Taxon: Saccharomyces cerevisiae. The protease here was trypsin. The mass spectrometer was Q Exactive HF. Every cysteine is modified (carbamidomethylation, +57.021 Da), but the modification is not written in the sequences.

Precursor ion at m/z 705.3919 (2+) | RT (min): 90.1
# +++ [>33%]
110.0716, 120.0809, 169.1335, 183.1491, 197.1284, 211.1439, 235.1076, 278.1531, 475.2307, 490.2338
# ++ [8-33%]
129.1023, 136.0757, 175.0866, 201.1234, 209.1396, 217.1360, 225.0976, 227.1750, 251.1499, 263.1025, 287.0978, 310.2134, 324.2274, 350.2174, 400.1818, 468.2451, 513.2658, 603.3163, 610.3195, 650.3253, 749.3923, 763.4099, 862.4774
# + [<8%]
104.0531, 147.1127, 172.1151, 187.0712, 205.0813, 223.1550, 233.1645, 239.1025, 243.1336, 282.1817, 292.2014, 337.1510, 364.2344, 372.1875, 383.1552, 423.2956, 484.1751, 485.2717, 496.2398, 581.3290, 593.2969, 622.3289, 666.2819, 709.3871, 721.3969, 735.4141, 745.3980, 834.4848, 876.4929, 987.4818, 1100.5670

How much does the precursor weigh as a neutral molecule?
1408.769 Da, i.e. (m/z − 1.00728) × 2.

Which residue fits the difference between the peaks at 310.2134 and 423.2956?
Gap of 113.0822 observed, consistent with residue mass 113.0841 for leucine or isoleucine (L/I).

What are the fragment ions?
239.1025 y2 | 475.2307 y4 | 987.4818 y9 | 1100.5670 y10 | 197.1284 b2 | 310.2134 b3 | 423.2956 b4 | 709.3871 b7 | 292.2014 b3-H2O | 169.1335 a2 | 287.0978 int(GND) | 324.2274 int(PIL) | 350.2174 int(IHV) | 364.2344 int(IIH) | 400.1818 int(LGND) | 610.3195 int(PILGND) | 110.0716 Imm-H | 136.0757 Imm-Y

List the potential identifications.
* VPILGNDIIHVGY - 99%

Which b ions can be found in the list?
b2, b3, b4 and b7.

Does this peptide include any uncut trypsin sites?
The peptide contains none.

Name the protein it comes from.
Pentafunctional AROM polypeptide (ARO1, P08566), residues 7 to 19.

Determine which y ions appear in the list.
y2, y4, y9 and y10.